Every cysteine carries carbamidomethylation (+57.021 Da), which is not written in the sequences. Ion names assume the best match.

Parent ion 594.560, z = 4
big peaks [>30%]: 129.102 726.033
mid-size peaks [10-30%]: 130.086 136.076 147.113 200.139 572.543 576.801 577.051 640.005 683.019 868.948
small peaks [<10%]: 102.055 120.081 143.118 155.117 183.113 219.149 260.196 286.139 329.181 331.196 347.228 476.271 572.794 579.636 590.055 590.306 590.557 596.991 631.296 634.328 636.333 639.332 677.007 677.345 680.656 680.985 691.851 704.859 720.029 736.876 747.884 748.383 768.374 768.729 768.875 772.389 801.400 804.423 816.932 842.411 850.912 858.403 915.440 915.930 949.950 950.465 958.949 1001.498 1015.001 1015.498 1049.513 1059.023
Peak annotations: 147.113 [y1] | 260.196 [y2] | 347.228 [y3] | 476.271 [y4] | 639.332 [y5] | 768.374 [y6] | 816.932 [y14(2+)] | 596.991 [y15(3+)] | 640.005 [y16(3+)] | 683.019 [y17(3+)] | 726.033 [y18(3+)] | 768.729 [y19(3+)] | 576.801 [y19(4+)] | 200.139 [b2] | 329.181 [b3] | 747.884 [b13(2+)] | 804.423 [b14(2+)] | 868.948 [b15(2+)] | 579.636 [b15(3+)] | 1015.001 [b17(2+)] | 677.007 [b17(3+)] | 129.102 [y1-H2O] | 130.086 [y1-NH3] | 183.113 [b2-NH3] | 1049.513 [b18-H2O(2+)] | 590.055 [parent-H2O(4+)] | 590.306 [parent-NH3(4+)] | 102.055 [imm E] | 136.076 [imm Y] | 577.051 [y19(4+)+i] | 590.557 [parent-NH3(4+)+i] | 677.345 [b17(3+)+i] | 748.383 [b13(2+)+i] | 1015.498 [b17(2+)+i]
Possible identities:
1. AKEEERPQIRGAELEYESLK: confident, 99%
Modified residues: none | Theoretical neutral mass: 2374.2129 Da | Share of listed intensity explained: 75% | Source protein: Unconventional myosin-Va (MYO5A, Q9Y4I1) | Taxon: Homo sapiens | Stretches of unproven order: P7-E13

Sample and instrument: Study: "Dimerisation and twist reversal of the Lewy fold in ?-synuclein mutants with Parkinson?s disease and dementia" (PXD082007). This one is from Homo sapiens. Conditions of this sample: material: brain; extract: sarkosyl-insoluble fraction; clinical group: Parkinson's disease; method: label-free LC-MS/MS, Q Exactive Plus. Enzymatic digestion was performed using trypsin. Acquired with HCD fragmentation.